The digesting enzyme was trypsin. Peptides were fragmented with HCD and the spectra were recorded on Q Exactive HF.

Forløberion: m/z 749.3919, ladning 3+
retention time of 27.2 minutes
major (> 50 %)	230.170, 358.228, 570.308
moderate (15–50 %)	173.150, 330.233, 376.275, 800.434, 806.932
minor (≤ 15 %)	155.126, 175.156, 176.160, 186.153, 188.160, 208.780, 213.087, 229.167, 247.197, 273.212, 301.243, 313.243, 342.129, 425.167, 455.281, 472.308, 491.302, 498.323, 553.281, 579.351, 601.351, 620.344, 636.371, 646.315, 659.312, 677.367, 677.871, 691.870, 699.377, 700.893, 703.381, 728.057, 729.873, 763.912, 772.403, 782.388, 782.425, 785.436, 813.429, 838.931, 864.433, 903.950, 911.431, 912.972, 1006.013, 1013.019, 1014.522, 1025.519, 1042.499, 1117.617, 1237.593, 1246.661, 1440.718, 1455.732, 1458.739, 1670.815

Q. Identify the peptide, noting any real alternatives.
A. [+229.1629]-QPDPDENK[+229.1629]PM[+15.9949]EDK[+229.1629]
Conf.: very strong

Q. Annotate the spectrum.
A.
m/z 230.170: intact tag
m/z 358.228: b_1
m/z 570.308: b_3
m/z 330.233: a_1
m/z 376.275: y_1
m/z 806.932: y_10-CH4SO++
m/z 800.434: y_5-CH4SO
m/z 728.057: parent-CH4SO+++
m/z 813.429: internal PDENK[+229.1629]
m/z 782.388: b_5
m/z 491.302: y_2
m/z 620.344: y_3
m/z 703.381: y_4-CH4SO
m/z 553.281: b_3-NH3
m/z 864.433: y_5
m/z 838.931: y_10++
m/z 691.870: b_8++
m/z 601.351: internal ENK[+229.1629]
m/z 425.167: internal PDPD
m/z 911.431: b_6
m/z 455.281: b_2
m/z 342.129: internal PDE

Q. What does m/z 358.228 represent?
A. m/z 358.228 is b_1: the first residue (Q), charge 1+.

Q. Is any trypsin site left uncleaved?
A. The peptide contains none.

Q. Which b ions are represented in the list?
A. b1, b2, b3, b5, b6 and b8.

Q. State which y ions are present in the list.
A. y1, y2, y3, y5 and y10.